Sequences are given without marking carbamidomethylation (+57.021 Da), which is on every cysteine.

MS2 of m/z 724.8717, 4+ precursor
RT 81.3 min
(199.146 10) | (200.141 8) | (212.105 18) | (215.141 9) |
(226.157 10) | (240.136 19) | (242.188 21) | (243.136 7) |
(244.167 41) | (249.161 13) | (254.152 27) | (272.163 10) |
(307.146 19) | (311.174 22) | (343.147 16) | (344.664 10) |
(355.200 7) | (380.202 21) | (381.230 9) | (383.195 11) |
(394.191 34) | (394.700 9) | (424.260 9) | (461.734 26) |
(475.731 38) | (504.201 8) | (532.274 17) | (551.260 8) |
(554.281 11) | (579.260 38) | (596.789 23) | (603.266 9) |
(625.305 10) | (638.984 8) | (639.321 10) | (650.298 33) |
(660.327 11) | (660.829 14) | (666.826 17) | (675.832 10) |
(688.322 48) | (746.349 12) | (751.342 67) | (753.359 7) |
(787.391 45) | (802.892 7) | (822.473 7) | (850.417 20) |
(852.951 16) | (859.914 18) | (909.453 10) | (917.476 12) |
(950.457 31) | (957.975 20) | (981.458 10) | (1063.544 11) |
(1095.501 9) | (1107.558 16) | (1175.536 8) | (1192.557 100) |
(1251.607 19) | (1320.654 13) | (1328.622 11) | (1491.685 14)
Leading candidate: ALNDHHVYLEGTLLKPNMVTAGQSCK
Match probability: 99%
Elemental formula: C125H202N36O39S2; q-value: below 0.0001; Precursor neutral mass: 2895.458 Da; Order not shown by the fragments: A1-H5, G22-S24, C25-K26
Ions assigned: 1192.557 (y11); 751.342 (y7); 688.322 (b6); 787.391 (b7); 475.731 (b8^2+); 579.260 (y5); 650.298 (y6); 950.457 (b8); 254.152 (int. GTL-18); 596.789 (b10^2+); 242.188 (int. LK); 850.417 (y8); 307.146 (y2); 212.105 (int. PN); 666.826 (b12-18^2+); 532.274 (b9^2+); 343.147 (int. PNM); 660.829 (y12^2+); 1320.654 (y12); 917.476 (y17^2+); 1063.544 (b9); 660.327 (a6); 981.458 (y9); 625.305 (b11^2+); 344.664 (b6^2+); 226.157 (int. KP); 272.163 (int. GTL); 675.832 (b12^2+); 215.141 (int. TL); 1095.501 (y10); 504.201 (int. NDHH); 551.260 (b5); 243.136 (int. LE)

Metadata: Sample species: Bombyx mori. The sample: material: whole animal; time: egg, freshly laid (white); stage: egg. Enzymatic digestion was performed using trypsin. The instrument was Orbitrap Exploris 480, and the fragmentation method was HCD.